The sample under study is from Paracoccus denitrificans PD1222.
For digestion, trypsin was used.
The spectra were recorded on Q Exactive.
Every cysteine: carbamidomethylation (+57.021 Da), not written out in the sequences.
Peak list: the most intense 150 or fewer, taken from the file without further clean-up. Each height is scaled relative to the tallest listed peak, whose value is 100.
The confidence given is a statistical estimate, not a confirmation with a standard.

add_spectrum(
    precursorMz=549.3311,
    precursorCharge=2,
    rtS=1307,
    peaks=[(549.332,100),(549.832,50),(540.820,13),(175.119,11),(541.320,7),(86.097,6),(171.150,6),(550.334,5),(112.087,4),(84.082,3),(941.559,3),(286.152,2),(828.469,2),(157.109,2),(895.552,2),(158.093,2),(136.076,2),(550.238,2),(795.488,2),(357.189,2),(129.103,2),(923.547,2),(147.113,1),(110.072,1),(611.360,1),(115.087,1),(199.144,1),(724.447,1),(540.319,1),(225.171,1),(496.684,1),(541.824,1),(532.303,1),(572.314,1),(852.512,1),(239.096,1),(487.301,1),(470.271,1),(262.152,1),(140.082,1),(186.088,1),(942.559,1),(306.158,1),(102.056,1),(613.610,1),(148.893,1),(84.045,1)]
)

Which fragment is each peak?
84.045 -> immonium Q-NH3, 86.097 -> immonium L/I, 112.087 -> immonium R-NH3, 157.109 -> y1-H2O, 158.093 -> y1-NH3, 175.119 -> y1, 286.152 -> y3-NH3, 357.189 -> y4-NH3, 470.271 -> y5-NH3, 487.301 -> y5, 540.319 -> p-H2O++, 540.820 -> p-NH3++, 541.320 -> p-NH3++ isotope, 541.824 -> p-NH3++ 2nd isotope, 549.332 -> p++, 549.832 -> p++ isotope, 550.334 -> p++ 2nd isotope, 611.360 -> b5, 724.447 -> b6, 795.488 -> b7, 828.469 -> y8, 852.512 -> b8, 895.552 -> a9, 923.547 -> b9, 941.559 -> y9, 942.559 -> y9 isotope

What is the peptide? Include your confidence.
RINQVLAGAR, very high

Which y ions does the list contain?
y1, y5, y8 and y9.

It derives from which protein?
Inositol 2-dehydrogenase (iolG, A1B2N1), residues 20 to 29.

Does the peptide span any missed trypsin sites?
1: after R1.